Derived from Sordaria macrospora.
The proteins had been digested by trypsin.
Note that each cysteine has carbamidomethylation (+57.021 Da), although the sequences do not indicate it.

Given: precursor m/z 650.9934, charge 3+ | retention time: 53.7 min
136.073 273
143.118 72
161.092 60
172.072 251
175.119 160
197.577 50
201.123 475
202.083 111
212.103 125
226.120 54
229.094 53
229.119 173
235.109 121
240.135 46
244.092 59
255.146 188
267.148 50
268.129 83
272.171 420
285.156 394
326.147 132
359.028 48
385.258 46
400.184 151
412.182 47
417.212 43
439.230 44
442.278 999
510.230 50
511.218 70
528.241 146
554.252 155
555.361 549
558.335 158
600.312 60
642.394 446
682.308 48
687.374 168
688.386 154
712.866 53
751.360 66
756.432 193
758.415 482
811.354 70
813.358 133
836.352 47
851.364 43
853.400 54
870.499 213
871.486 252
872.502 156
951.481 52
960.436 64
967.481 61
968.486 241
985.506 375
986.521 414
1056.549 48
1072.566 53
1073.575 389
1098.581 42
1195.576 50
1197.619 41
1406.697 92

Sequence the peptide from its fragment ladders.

The precursor at m/z 650.9934 with charge 3+ has a neutral mass of 1949.958 Da.

The y series goes from the C-terminus, and its starting value is water plus a proton (19.018):
y1 175.119: +156.101 = R
y2 272.171: +97.052 = P
y3 385.258: +113.087 = L/I
y4 442.278: +57.020 = G
y5 555.361: +113.083 = L/I
y6 642.394: +87.033 = S
y7 756.432: +114.038 = N
y9 985.506: +229.074 = a gap that may be D + N (this step gives no order)
y10 1098.581: +113.075 = L/I
Going from the last y ion to the whole peptide (MH+): 852.38 = an unread stretch

Stepping through the b ions from the N-terminus, beginning from a proton (1.007):
b2 172.072: +171.065 = a gap that may be G + N (this step gives no order)
b3 285.156: +113.084 = L/I
b4 400.184: +115.028 = D
b5 528.241: +128.057 = Q

Given the precursor mass, the b ion at 528.241 and the y ion at 1098.581 break bonds that are 325.15 apart: an unread stretch

Result: <gap 171.065>LDQ<gap 325.15>L<gap 229.074>NSLGLPR, incomplete where a mass is shown. L is written for L/I.

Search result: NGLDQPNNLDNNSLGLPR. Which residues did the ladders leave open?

171.065 = NG (calculated 171.064)
325.15 = PNN (calculated 325.139)
229.074 = DN (calculated 229.070)
Whole peptide: calculated 1949.956 Da, measured 1949.958.

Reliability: 99%
Annotation: 442.28 y4, 555.36 y5, 201.12 SL internal, 642.39 y6, 272.17 y2, 285.16 b3, 985.51 y9, 172.07 b2, 968.49 y9-NH3, 756.43 y7, 255.15 y2-NH3, 229.12 LD internal, 175.12 y1, 400.18 b4, 528.24 b5, 326.15 PNN internal, 212.10 PN internal, 202.08 NS internal, 1406.70 y13-NH3, 268.13 b3-NH3, 511.22 b5-NH3, 244.09 DQ internal, 226.12 QP internal, 229.09 NN internal, 267.15 b3-H2O, 510.23 b5-H2O, 836.35 b8-NH3, 385.26 y3, 439.23 PNNL internal, 1098.58 y10